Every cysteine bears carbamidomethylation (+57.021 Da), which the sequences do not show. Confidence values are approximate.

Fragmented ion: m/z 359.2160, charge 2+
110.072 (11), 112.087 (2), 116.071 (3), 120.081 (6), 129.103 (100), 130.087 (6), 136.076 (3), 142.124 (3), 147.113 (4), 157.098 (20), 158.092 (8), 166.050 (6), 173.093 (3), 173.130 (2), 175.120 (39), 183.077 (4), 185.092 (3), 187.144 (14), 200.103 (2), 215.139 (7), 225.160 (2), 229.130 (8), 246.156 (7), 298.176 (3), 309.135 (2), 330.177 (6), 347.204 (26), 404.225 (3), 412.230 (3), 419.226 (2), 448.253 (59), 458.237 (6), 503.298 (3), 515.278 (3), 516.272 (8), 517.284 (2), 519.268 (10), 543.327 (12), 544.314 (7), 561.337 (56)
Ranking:
1. GVLTTAR - 99%
Chemical formula: C30H56N10O10
Calculated monoisotopic mass: 716.4181 Da
Mass error: -0.9 ppm
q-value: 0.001
Source protein: Fatty acid synthase subunit alpha (cel-1, V5IMT9)
Organism: Neurospora crassa
Order not shown by the fragments: G1-V2
Fragment annotation:
110.072 11 ?
112.087 2 imm R-NH3
116.071 3 ?
120.081 6 ?
129.103 100 a2
130.087 6 ?
136.076 3 ?
142.124 3 ?
147.113 4 ?
157.098 20 b2
158.092 8 y1-NH3
166.050 6 ?
173.093 3 TA internal
173.130 2 ?
175.120 39 y1
183.077 4 ?
185.092 3 ?
187.144 14 LT-CO internal
200.103 2 ?
215.139 7 LT internal
225.160 2 ?
229.130 8 y2-NH3
246.156 7 y2
298.176 3 ?
309.135 2 ?
330.177 6 y3-NH3
347.204 26 y3
404.225 3 ?
412.230 3 ?
419.226 2 ?
448.253 59 y4
458.237 6 ?
503.298 3 ?
515.278 3 ?
516.272 8 ?
517.284 2 ?
519.268 10 ?
543.327 12 y5-H2O
544.314 7 y5-NH3
561.337 56 y5

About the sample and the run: The sample under study is from Neurospora crassa. Sample details: strain: FGSC 2489; genotype: wild type; medium: Vogel's salts, pre-grown on 2% sucrose; treatment: D-xylose; dose: 2 mM; time: 2 minute. The proteins were cleaved with trypsin. Run on Q Exactive.